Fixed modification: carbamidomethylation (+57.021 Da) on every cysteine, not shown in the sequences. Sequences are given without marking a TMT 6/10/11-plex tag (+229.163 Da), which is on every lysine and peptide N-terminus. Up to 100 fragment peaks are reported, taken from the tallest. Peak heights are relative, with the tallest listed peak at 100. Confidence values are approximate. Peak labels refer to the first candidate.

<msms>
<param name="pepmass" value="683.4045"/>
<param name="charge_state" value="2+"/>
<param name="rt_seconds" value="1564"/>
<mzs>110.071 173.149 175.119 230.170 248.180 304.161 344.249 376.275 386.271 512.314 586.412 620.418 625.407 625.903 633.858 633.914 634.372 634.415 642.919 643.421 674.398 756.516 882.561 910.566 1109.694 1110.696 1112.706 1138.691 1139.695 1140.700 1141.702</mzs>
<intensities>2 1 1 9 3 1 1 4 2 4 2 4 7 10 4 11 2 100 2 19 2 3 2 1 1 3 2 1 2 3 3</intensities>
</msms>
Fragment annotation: 230.170 is intact tag, 376.275 is y1, 386.271 is b1, 512.314 is b3-H3PO4, 586.412 is y3, 634.415 is precursor-H3PO4(2+), 674.398 is precursor-H2O(2+), 756.516 is y5, 882.561 is y7-H3PO4
What it could be:
  RGS[+79.9663]IGPLK | 0.99
Modifications: phosphorylation on S3
Monoisotopic mass: 1364.7947 Da
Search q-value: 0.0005
Protein match: Epsin-3 isoform X1 (epn3a, A0AC58J3P7)
Position in protein: 456-463
Stretches of unproven order: G2-S3, I4-G5, P6-L7

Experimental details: The biological source of the sample is Danio rerio. The study asks how loss of the fatty acid elongase elovl6 rewires lipid and glucose metabolism in zebrafish liver. Livers of wild-type and elovl6 knockout fish (three fish pooled per sample, three samples per genotype) were analysed by transcriptomics, TMT proteomics and TMT phosphoproteomics. These runs are high-pH fractions of one TMT-labelled, phosphopeptide-enriched pool holding both genotypes. The sample: material: liver; extract: IMAC phosphopeptide enrichment; tmt mix: wild type and elovl6 knockout livers. The protease here was trypsin. Spectra were recorded on Q Exactive Plus using HCD fragmentation.